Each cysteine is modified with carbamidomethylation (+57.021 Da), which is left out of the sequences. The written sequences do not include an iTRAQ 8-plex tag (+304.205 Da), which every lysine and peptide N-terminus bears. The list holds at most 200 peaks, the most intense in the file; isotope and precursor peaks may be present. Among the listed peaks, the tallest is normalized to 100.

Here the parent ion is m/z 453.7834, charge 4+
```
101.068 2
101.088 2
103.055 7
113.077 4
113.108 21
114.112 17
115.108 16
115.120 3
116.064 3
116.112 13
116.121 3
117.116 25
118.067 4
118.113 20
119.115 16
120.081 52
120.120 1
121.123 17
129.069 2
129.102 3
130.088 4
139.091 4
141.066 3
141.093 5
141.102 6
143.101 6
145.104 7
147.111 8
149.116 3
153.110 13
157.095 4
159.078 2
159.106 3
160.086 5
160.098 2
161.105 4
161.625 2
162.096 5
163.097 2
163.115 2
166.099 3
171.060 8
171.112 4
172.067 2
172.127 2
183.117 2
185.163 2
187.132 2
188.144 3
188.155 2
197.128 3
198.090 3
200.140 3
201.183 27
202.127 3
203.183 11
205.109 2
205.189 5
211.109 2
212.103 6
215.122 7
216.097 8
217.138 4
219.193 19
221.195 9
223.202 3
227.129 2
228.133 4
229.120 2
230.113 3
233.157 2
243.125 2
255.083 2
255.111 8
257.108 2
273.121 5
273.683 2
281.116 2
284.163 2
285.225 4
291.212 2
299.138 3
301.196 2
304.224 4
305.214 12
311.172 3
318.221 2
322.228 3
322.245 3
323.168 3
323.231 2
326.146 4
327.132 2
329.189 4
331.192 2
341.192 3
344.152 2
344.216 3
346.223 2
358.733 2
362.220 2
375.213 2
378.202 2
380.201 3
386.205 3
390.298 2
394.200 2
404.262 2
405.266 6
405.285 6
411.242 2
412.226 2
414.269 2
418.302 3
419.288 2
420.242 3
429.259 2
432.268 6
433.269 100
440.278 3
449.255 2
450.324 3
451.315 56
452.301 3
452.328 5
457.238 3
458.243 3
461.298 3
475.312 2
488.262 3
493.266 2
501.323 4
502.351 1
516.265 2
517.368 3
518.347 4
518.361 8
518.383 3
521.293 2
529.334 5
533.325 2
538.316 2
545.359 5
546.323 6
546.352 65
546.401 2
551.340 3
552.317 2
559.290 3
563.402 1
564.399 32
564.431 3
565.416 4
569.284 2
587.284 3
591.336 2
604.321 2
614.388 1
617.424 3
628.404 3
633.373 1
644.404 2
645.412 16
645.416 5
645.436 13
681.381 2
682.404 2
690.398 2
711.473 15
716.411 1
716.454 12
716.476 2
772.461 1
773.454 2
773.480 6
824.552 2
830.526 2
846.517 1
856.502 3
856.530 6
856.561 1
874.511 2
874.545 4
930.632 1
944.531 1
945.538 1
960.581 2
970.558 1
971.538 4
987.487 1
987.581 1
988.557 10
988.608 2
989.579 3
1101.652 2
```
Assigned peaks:
reporter ion 113.108
reporter ion 114.112
reporter ion 115.108
reporter ion 115.120
reporter ion 116.112
reporter ion 116.121
reporter ion 117.116
reporter ion 118.113
reporter ion 119.115
reporter ion 120.120
int VA 171.112
int NL-28 200.140
int AGT-18 212.103
int TN 216.097
int NL 228.133
int AGT 230.113
int AGTN 344.152
y4-17^2+ 404.262
a1 405.266
b1 433.269
y1 451.315
a2 518.361
b2-17 529.334
b2 546.352
y2 564.399
a3 617.424
b3-17 628.404
b3 645.416
y3 711.473
b4 716.454
b5 773.480
y4 824.552
b6-18 856.530
b6 874.511
b7-18 970.558
b7-17 971.538
b7 988.557
b8 1101.652
ID: QIVAGTNLFIK
Probability: 99%
Modifications: only the fixed ones
Elemental formula: C70[13C]14H142N20[15N]2O21
Theoretical neutral mass: 1811.1130 Da
Matched intensity: 46%
Backbone bonds with an ion: 10 of 10
From protein: Cystatin-B (Cstb, Q62426)
Protein's organism: Mus musculus
Precursor neutral mass: 1811.104 Da
Order not fixed by the main ion series: none

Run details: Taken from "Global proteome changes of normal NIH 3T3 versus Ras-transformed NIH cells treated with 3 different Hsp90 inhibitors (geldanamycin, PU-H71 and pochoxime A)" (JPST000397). In terms of species, the sample is from Mus musculus. The sample: material: cultured fibroblast cells; time: 24 h treatment; medium: DMEM with 10% fetal bovine serum; mixed in run: normal NIH-3T3 and Ras-transformed NIH-3T3 cells treated with vehicle (DMSO), geldanamycin, PU-H71 or pochoxime A. The digest was prepared with trypsin. Instrument used: TripleTOF 5600.